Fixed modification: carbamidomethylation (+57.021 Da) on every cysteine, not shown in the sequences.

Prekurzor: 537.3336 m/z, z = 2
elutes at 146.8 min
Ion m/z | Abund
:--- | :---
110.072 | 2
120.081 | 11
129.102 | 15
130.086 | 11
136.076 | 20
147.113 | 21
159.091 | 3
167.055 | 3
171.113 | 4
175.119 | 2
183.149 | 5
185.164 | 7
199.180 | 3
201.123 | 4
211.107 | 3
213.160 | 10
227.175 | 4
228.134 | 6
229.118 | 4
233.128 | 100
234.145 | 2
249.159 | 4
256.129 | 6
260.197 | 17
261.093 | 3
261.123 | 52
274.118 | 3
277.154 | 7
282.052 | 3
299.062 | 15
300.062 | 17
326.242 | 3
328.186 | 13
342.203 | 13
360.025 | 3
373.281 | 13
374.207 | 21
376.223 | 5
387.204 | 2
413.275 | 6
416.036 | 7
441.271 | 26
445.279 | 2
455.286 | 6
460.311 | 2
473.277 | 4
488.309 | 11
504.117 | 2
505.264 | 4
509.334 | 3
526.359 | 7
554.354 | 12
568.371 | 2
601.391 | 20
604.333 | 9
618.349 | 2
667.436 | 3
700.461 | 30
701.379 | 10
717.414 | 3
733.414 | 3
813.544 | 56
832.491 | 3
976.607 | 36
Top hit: PYLVLDILK
Conf.: 0.99
Alternatives: nothing close
Modifications: none
Elemental formula: C53H88N10O13
Calculated mass: 1072.6532 Da
Precursor error: -0.5 ppm
Bond coverage: 8 of 8
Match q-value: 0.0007
Organism: Mus musculus
Neutral mass: 1072.653 Da
Residues the ladder does not order: none
Peak identities:
m/z 147.113: y1
m/z 260.197: y2
m/z 373.281: y3
m/z 488.309: y4
m/z 601.391: y5
m/z 700.461: y6
m/z 813.544: y7
m/z 976.607: y8
m/z 261.123: b2
m/z 374.207: b3
m/z 473.277: b4
m/z 129.102: y1-H2O
m/z 130.086: y1-NH3
m/z 233.128: a2
m/z 445.279: a4
m/z 185.164: LV-CO internal
m/z 199.180: IL-CO internal
m/z 201.123: LD-CO internal
m/z 213.160: LV internal
m/z 227.175: IL internal
m/z 229.118: LD internal
m/z 249.159: YL-CO internal
m/z 277.154: YL internal
m/z 326.242: LVL internal
m/z 328.186: VLD internal
m/z 342.203: LDI internal
m/z 376.223: YLV internal
m/z 441.271: LVLD internal
m/z 455.286: LDIL internal
m/z 136.076: imm Y

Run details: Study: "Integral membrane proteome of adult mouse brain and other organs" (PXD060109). Sample from Mus musculus. The sample: genotype: wild type; material: kidney; extract: integral membrane fraction (carbonate-extracted); time: adult. Digestion: trypsin.